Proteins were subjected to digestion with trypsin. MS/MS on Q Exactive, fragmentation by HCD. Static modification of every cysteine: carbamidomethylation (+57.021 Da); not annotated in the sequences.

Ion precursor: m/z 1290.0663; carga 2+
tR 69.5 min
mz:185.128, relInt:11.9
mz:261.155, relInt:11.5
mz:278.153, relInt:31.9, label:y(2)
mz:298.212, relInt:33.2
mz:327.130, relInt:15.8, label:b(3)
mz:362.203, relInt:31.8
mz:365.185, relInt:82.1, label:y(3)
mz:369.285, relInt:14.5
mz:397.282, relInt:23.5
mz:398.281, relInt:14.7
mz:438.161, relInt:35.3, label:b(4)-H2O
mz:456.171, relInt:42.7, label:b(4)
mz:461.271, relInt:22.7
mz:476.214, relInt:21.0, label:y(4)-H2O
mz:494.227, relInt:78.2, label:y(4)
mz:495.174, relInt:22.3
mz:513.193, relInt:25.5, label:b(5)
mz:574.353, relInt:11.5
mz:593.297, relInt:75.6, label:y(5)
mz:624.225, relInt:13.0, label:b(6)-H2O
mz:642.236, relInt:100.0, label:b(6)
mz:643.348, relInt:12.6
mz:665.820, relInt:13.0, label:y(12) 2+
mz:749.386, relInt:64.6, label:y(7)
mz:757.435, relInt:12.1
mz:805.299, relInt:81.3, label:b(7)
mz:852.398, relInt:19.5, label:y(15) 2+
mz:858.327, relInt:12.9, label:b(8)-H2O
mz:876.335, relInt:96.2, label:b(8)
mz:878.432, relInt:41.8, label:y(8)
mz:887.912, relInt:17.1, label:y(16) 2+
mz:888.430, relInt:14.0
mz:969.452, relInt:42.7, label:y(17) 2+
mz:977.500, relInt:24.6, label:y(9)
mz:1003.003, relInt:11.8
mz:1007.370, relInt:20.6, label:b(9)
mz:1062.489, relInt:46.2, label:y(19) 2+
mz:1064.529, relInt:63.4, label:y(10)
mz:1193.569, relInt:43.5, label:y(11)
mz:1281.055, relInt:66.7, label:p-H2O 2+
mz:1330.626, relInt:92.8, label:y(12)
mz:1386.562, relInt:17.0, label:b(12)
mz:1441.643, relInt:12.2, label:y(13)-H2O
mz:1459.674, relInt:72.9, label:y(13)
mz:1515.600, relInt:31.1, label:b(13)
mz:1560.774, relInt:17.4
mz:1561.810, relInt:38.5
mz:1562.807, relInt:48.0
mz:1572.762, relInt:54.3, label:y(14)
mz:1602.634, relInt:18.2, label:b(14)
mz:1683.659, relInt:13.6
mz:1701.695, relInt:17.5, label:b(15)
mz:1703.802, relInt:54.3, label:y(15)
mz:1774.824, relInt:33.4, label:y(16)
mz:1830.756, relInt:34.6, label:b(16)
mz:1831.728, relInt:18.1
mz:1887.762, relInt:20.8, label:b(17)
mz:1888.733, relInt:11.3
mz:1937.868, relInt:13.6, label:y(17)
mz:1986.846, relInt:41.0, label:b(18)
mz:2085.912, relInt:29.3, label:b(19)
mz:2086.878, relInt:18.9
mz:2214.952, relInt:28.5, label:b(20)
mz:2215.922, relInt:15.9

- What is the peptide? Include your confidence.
  (pyro)-QNTEGEYAMLEHESVEGVVESMK
Chance of being right: 99%

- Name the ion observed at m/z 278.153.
  Assignment for m/z 278.153: y(2), i.e. the last 2 residues (MK), charge 1+.

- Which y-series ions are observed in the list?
  y2, y3, y4, y5, y7, y8, y9, y10, y11, y12, y13, y14, y15, y16, y17 and y19.